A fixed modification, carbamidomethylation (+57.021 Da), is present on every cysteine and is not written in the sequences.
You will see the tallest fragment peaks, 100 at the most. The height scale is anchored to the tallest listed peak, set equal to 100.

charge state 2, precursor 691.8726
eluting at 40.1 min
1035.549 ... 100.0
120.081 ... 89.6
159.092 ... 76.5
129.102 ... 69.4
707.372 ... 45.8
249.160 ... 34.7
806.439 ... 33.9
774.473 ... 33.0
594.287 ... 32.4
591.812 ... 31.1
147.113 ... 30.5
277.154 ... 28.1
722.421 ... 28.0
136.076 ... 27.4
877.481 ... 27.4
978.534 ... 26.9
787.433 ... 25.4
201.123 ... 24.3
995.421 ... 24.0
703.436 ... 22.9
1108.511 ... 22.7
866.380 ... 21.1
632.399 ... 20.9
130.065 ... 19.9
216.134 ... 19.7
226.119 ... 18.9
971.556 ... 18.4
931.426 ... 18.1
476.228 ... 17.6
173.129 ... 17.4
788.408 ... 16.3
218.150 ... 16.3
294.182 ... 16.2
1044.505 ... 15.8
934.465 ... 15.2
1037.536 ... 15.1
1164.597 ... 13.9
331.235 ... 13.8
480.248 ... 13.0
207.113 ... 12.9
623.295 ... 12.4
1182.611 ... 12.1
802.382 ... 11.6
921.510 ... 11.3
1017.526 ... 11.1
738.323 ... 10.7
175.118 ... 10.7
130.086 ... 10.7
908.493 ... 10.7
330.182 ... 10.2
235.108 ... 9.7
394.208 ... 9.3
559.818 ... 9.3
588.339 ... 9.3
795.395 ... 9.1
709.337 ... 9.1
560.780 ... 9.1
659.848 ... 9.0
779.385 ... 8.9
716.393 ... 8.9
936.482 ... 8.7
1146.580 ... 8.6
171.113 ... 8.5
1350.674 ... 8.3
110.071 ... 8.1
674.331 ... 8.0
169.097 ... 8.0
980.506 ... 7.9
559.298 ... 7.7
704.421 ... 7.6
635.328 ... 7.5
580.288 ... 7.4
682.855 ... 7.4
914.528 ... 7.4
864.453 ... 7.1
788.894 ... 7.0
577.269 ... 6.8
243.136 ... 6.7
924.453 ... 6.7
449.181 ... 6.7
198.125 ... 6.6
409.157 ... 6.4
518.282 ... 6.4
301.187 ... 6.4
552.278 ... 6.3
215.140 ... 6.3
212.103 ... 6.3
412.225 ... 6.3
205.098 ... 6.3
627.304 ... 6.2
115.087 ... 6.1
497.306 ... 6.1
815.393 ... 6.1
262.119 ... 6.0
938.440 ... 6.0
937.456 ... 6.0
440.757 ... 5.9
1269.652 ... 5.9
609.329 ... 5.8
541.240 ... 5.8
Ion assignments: y1 147.113; y2 218.150; y3 331.235; y6 632.399; y7 703.436; y8 774.473; y9 921.510; y10 978.534; y11 1035.549; y11(2+) 518.282; y12 1182.611; y12(2+) 591.812; y13 1269.652; y13(2+) 635.328; b2 201.123; y1-18 129.102; y1-17 130.086; y10-64 914.528; y11-64 971.556; y12-18 1164.597; y12-64(2+) 559.818; b3-18 330.182; a2 173.129; internal FGG 262.119; internal FGGM[Oxidation] 409.157; Imm-F 120.081
Suggested sequence: LSFGGM[Oxidation]AATTVLAK
Probability: 99%
Modifications: oxidation on M6
Intensity explained: 38%
Bond coverage: 11 of 13
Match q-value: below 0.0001
Order not fixed by the main ion series: T9-V11
Probably mixed in: ISKPAPQWEGTAVINGEFK [z=3] - y2 294.182; y4 480.248; b5 497.306; y5 594.287; y6 707.372; b7 722.421; y7 806.439; y8 877.481; b9 1037.536; y12 1350.674

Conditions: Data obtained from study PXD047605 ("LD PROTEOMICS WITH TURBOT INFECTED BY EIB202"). Sample from Scophthalmus maximus. Digest: trypsin. Mass spectrometer Q Exactive HF, fragmentation HCD.